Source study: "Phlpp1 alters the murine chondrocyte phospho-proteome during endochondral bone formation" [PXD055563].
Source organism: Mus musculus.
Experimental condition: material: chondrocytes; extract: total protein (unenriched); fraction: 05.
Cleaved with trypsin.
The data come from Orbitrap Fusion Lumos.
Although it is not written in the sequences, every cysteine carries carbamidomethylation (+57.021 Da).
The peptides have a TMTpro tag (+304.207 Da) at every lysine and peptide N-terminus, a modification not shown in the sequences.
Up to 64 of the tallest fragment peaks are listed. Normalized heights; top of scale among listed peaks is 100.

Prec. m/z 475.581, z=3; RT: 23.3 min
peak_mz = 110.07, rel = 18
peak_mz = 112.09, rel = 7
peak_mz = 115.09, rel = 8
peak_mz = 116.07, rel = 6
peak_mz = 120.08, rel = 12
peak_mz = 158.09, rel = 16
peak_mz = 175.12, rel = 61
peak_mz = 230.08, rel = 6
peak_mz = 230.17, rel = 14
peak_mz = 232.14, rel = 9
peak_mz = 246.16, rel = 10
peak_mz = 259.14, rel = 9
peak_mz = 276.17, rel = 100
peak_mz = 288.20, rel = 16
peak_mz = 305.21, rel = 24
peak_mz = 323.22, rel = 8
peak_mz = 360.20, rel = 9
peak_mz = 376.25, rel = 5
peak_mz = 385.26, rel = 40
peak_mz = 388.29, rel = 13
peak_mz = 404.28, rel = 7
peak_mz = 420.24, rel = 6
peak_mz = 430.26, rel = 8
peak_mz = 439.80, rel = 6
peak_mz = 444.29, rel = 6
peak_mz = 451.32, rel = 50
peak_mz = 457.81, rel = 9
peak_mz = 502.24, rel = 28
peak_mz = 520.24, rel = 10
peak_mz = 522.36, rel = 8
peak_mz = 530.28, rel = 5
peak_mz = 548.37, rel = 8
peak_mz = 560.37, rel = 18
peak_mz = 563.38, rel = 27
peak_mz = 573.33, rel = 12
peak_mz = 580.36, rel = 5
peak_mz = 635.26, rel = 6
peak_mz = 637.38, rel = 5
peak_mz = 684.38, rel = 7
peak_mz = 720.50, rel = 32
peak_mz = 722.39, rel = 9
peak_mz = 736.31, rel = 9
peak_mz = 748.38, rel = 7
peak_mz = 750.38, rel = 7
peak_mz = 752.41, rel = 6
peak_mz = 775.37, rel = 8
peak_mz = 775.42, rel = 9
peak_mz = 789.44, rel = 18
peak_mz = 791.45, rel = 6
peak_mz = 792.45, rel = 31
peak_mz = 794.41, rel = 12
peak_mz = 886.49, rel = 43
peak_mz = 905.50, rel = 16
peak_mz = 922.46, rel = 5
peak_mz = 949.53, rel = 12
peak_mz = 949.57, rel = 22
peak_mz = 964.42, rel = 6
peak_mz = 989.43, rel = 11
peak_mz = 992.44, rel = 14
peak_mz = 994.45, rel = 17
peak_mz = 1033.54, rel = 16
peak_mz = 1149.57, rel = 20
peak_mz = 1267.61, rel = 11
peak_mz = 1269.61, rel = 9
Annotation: 175.12 (y1 +R) | 276.17 (y2 +T) | 520.24 (y4 +ED) | 635.26 (y5 +D) | 736.31 (y6 +T) | 964.42 (y8 +EV) | 905.50 (b5) | 1149.57 (b7 +ED) | 158.09 (y1-NH3) | 259.14 (y2-NH3) | 573.33 (b2-NH3) | 112.09 (imm R-NH3) | 305.21 (tag ion)
Candidate: REVTDEDTR
Assignment confidence: very strong, 99%
Modified residues: only the fixed ones
Molecular formula: C51[13C]7H98N16[15N]2O23
Theoretical neutral mass: 1423.7228 Da
Intensity explained: 30%
Bond coverage: 6 of 8
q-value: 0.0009
Protein: Transient receptor potential cation channel subfamily V member 4 (Trpv4, Q9EPK8)
Protein positions: 392-400
Measured neutral mass: 1423.721 Da
Order not fixed by the main ion series: E2-V3, E6-D7